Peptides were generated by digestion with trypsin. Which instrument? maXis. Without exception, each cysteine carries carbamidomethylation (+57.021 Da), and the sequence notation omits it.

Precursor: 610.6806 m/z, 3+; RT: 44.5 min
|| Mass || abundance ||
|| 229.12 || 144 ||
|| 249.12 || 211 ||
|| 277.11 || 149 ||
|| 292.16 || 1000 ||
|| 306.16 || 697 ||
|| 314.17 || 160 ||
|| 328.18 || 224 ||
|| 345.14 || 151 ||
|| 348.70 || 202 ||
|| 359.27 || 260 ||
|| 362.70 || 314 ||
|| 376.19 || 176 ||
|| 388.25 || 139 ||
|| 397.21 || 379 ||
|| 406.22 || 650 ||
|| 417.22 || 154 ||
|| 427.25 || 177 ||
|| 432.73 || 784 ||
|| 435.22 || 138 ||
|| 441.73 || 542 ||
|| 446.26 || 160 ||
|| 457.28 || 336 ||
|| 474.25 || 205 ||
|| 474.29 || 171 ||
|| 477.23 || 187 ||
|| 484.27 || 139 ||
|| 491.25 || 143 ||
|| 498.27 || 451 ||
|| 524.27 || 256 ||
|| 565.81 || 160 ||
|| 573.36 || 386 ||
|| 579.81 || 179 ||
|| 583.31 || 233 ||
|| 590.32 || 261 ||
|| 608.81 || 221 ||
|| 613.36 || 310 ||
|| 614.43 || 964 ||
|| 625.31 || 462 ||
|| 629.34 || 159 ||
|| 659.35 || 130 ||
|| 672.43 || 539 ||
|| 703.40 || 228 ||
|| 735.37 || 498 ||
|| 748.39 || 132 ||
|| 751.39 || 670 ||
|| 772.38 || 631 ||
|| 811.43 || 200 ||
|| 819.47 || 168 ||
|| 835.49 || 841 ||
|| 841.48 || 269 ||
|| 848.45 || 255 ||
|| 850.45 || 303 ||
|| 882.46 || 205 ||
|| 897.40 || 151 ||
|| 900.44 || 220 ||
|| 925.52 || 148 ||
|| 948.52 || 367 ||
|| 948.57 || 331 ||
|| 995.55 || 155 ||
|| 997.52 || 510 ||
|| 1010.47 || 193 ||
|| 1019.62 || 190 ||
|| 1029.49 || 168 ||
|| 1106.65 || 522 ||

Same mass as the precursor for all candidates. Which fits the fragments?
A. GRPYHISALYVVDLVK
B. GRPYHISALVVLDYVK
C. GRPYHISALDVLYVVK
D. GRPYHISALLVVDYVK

GRPYHISALYVVDLVK, option A.

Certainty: 0.99
Peak assignments: 359.27 = y3+, 474.29 = y4+, 573.36 = y5+, 672.43 = y6+, 835.49 = y7+, 948.57 = y8+, 1019.62 = y9+, 1106.65 = y10+, 474.25 = b4+, 306.16 = b5++, 362.70 = b6++, 811.43 = b7+, 406.22 = b7++, 882.46 = b8+, 441.73 = b8++, 995.55 = b9+, 498.27 = b9++, 579.81 = b10++, 629.34 = b11++, 229.12 = b4-NH3++, 397.21 = b7-H2O++, 432.73 = b8-H2O++, 314.17 = int(VVD), 427.25 = int(VVDL), 435.22 = int(SALY), 477.23 = int(YVVD)